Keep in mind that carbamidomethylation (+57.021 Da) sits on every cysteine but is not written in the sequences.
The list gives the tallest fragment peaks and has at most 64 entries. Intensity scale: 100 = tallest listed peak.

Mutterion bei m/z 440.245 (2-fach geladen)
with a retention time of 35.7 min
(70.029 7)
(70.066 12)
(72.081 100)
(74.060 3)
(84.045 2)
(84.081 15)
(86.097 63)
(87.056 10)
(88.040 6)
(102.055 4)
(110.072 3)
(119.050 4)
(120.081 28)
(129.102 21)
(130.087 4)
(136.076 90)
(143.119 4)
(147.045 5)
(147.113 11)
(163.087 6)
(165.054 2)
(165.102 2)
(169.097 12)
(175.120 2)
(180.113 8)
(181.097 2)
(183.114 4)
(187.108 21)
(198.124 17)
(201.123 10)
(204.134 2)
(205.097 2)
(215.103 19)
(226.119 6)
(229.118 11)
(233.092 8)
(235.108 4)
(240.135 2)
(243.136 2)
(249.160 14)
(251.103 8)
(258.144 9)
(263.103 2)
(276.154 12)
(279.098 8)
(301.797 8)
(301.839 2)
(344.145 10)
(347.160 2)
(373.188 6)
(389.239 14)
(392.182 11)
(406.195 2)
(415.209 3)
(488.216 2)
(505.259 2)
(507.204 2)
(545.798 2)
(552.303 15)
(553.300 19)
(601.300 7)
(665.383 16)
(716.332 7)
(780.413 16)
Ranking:
1. VDLYLEK (0.90)
2. VDIYLEK (0.10)
Formula: C41H66N8O13
Monoisotopic mass: 878.4749 Da
Share of listed intensity explained: 64%
Bond coverage: 6 of 6
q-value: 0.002
Neutral mass: 878.475 Da
Specificity: one end was not made by the enzyme
Residues the ladder does not order: none
Fragment ions, taking the likeliest candidate: 72.081 [imm. V], 84.045 [imm. E-H2O], 84.081 [imm. K-NH3], 86.097 [imm. L/I], 88.040 [imm. D], 102.055 [imm. E], 129.102 [y1-H2O], 130.087 [y1-NH3], 136.076 [imm. Y], 147.113 [y1], 187.108 [a2], 201.123 [internal DL-CO], 215.103 [b2], 229.118 [internal DL], 243.136 [internal LE], 258.144 [y2-H2O], 276.154 [y2], 389.239 [y3], 392.182 [internal DLY], 406.195 [internal YLE], 552.303 [y4], 665.383 [y5], 780.413 [y6]

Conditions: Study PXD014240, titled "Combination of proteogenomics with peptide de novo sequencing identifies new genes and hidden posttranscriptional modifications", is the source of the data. The sample analysed here came from Sordaria macrospora. The peptides result from digestion with trypsin.